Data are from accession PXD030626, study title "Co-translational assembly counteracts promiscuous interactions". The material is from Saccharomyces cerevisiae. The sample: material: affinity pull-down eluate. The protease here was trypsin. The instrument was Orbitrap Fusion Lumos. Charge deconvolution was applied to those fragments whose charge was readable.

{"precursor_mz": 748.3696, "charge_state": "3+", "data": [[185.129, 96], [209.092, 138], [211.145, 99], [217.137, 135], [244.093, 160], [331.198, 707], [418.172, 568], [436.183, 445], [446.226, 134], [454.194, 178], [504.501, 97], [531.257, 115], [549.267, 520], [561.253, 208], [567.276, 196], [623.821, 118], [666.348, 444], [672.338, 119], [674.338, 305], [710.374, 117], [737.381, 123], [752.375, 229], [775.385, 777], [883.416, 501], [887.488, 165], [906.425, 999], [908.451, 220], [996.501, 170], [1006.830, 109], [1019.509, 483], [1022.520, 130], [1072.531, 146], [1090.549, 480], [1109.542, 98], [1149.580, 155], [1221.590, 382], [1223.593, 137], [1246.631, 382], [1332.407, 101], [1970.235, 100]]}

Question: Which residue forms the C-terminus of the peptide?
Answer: Lysine (K)

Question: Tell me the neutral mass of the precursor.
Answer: The m/z less the proton mass (1.00728), all multiplied by 3, is 2242.087 Da.

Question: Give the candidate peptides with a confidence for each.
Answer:
  [-17.0265]-QPGSTIVAGDIMAIMTLDDPSK, probability 0.99

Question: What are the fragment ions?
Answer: 185.13 int. AI, 209.09 b2, 244.09 int. AGD, 331.20 y3, 436.18 b5-H2O, 446.23 y4, 454.19 b5, 549.27 b6-H2O, 561.25 y5, 567.28 b6, 666.35 b7, 674.34 y6, 737.38 b8, 775.39 y7, 906.43 y8, 1019.51 y9, 1022.52 b11, 1072.53 y10-H2O, 1090.55 y10, 1221.59 y11

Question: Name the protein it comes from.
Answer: Acetyl-CoA carboxylase (ACC1, Q00955), residues 753 to 774.

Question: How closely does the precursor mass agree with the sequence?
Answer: The calculated m/z comes out at 748.3693, for an error of +0.4 ppm.

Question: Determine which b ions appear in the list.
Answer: b2, b5, b6, b7, b8 and b11.